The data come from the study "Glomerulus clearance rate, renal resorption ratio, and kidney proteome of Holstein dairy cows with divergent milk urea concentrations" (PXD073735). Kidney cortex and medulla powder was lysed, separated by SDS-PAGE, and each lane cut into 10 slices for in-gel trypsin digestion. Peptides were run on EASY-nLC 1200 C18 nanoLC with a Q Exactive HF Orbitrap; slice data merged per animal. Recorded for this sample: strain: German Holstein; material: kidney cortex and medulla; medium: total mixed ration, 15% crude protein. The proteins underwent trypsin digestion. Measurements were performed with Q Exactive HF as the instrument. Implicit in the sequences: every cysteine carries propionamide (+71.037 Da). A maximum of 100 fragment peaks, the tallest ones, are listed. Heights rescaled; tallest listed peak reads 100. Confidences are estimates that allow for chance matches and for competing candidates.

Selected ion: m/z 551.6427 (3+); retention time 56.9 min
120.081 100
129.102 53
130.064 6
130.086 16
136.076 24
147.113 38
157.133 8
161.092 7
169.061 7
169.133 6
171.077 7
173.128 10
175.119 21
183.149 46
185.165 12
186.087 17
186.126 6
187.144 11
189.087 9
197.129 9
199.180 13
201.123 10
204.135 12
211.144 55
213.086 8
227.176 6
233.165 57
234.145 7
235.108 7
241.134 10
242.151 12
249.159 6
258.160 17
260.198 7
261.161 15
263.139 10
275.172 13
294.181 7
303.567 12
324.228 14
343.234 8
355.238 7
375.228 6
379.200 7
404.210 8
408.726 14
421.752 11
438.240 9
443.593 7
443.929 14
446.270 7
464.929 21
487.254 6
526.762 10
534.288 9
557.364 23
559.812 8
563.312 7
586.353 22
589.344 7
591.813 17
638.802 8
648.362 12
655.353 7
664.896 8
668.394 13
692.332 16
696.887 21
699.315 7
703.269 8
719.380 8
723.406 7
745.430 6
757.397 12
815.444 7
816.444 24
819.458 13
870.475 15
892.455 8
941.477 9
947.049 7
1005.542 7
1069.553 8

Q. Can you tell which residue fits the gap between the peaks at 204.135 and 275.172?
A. Gap: 71.037 | Match: alanine (A) | Residue mass: 71.037

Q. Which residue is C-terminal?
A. K (lysine).

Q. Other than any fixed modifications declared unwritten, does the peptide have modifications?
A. Yes; oxidation on M8.

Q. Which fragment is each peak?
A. 120.081: Imm-F, 233.165: a2, 129.102: y1-H2O, 147.113: y1, 586.353: y6, 696.887: y13++, 464.929: y13+++, 591.813: y11++, 130.086: y1-NH3, 261.161: b2, 324.228: internal PLI, 275.172: y3, 204.135: y2, 242.151: internal LAG, 648.362: y12++, 526.762: y10-NH3++, 941.477: y9, 534.288: b9++, 1069.553: y10, 1005.542: y10-CH4SO, 723.406: y7

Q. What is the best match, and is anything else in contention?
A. LFPLIQAM(ox)HPTLAGK (confident)